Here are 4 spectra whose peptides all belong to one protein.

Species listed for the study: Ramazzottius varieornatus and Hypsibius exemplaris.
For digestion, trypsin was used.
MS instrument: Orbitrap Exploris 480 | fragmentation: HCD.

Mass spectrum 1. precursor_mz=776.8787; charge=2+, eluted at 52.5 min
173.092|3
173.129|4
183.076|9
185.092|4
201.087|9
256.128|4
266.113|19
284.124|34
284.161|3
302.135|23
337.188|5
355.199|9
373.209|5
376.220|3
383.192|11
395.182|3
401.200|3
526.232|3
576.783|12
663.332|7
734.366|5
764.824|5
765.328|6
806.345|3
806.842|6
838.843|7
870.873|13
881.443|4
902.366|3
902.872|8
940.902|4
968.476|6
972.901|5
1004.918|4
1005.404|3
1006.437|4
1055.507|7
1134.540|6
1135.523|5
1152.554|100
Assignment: EATVPSSFAGTETQK
ID confidence: 99%
Fragment annotation: 173.092 a2, 183.076 b2-H2O, 185.092 internal PS, 201.087 b2, 284.124 b3-H2O, 284.161 internal VPS, 302.135 b3, 373.209 a4, 376.220 y3, 383.192 b4-H2O, 401.200 b4, 576.783 y11++, 663.332 y6, 734.366 y7, 881.443 y8, 968.476 y9, 1055.507 y10, 1134.540 y11-H2O, 1135.523 y11-NH3, 1152.554 y11

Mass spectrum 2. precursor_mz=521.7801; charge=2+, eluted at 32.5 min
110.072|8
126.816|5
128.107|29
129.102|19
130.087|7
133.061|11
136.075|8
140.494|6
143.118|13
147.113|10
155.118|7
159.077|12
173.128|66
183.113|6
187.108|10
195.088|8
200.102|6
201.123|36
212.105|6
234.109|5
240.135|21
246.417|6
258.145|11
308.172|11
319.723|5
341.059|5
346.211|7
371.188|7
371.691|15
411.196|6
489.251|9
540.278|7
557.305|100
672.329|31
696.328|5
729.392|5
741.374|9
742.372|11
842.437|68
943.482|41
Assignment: VTGLDPNAQK
ID confidence: 99%
Fragment annotation: 129.102 y1-H2O, 130.087 y1-NH3, 147.113 y1, 159.077 internal TG, 173.128 a2, 183.113 b2-H2O, 200.102 internal AQ, 201.123 b2, 212.105 internal PN, 240.135 b3-H2O, 258.145 b3, 346.211 y3, 411.196 internal PNAQ, 540.278 y5-NH3, 557.305 y5, 672.329 y6, 842.437 y8, 943.482 y9

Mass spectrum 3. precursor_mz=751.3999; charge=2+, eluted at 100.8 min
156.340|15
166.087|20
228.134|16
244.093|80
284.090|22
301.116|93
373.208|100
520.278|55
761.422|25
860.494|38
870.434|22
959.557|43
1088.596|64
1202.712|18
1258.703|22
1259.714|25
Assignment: DQGLEVVQIFPEK
ID confidence: 99%
Fragment annotation: 228.134 internal VQ, 244.093 b2, 284.090 b3-NH3, 301.116 b3, 373.208 y3, 520.278 y4, 761.422 y6, 860.494 y7, 959.557 y8, 1088.596 y9, 1258.703 y11, 1259.714 y11 isotope

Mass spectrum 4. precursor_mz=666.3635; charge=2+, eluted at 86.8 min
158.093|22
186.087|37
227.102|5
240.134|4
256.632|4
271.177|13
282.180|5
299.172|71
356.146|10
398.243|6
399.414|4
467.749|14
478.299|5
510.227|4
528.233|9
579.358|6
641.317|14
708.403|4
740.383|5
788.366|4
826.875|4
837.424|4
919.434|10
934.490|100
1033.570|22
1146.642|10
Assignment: NALVPEETALFK
ID confidence: 99%
Fragment annotation: 158.093 a2, 186.087 b2, 227.102 internal PE, 271.177 a3, 299.172 b3, 356.146 internal PEE, 398.243 b4, 467.749 y8++, 478.299 y4, 528.233 internal PEETA, 579.358 y5, 641.317 internal PEETAL, 708.403 y6, 837.424 y7, 934.490 y8, 1033.570 y9, 1146.642 y10

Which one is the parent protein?
FAD/NAD(P)-binding domain-containing protein (RvY_13205-1, A0A1D1VVP5, Ramazzottius varieornatus).

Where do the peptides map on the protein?
NALVPEETALFK (152-163), EATVPSSFAGTETQK (164-178), VTGLDPNAQK (318-327), DQGLEVVQIFPEK (410-422).

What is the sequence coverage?
Out of 718 residues, 50; that is 7%.